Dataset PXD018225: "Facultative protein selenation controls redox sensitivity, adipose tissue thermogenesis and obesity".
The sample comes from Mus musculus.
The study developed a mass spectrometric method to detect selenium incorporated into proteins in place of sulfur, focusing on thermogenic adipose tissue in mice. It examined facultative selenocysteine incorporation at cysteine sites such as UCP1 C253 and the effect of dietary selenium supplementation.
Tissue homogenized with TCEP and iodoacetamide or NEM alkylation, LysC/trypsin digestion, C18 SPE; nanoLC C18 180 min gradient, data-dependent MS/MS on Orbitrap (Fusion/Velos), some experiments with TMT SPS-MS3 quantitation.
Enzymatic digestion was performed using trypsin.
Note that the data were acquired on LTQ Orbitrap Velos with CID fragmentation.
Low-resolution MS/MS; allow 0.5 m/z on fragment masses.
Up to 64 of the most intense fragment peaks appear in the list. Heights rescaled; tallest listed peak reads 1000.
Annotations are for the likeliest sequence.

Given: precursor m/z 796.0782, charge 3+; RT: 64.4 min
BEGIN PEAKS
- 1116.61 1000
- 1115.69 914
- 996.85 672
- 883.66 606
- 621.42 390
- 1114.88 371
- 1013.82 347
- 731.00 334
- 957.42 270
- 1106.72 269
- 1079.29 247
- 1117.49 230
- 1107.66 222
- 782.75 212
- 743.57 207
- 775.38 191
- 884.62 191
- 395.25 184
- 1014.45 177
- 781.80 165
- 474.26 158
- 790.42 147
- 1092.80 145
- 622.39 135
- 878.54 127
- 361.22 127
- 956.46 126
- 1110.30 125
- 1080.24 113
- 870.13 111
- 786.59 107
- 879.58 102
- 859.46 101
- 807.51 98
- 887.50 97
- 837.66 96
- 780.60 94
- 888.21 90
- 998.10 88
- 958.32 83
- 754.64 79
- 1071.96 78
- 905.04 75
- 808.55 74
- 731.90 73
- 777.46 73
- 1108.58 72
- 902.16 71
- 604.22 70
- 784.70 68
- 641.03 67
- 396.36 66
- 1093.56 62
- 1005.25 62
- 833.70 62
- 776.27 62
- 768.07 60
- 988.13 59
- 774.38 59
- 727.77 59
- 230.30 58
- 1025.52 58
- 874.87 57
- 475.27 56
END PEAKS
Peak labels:
y3 +GYR: 395.25
y7: 1092.80
y9++ +ST: 641.03
y13++: 957.42
y14++ +L: 1013.82
b1 +[TMT6plex]-M: 361.22
b2 +L: 474.26
b4 +FW: 807.51
b5 +A: 878.54
b12++: 996.85
y5 or b3: 621.42
y12++ or b10++: 883.66
b14++ or b6: 1106.72
y3 iso1: 396.36
b2 iso1: 475.27
What it could be:
1) [TMT6plex]-MLFWAC[Nethylmaleimide]STNK[TMT6plex]PEGYR (prob. 99%)
PTMs: a TMT 6/10/11-plex tag on the N-terminus, N-ethylmaleimide on C6 and a TMT 6/10/11-plex tag on K10
Molecular formula: C103[13C]8H166N24[15N]2O28S2
Mass error: +4.7 ppm
Explained intensity: 32%
Bond coverage: 7 of 14
Protein match: FAS-associated factor 2 (Faf2, Q3TDN2)
Organism: Mus musculus
Observed mass: 2385.213 Da
Order not shown by the fragments: F3-W4, S7-T8, N9-E12, G13-R15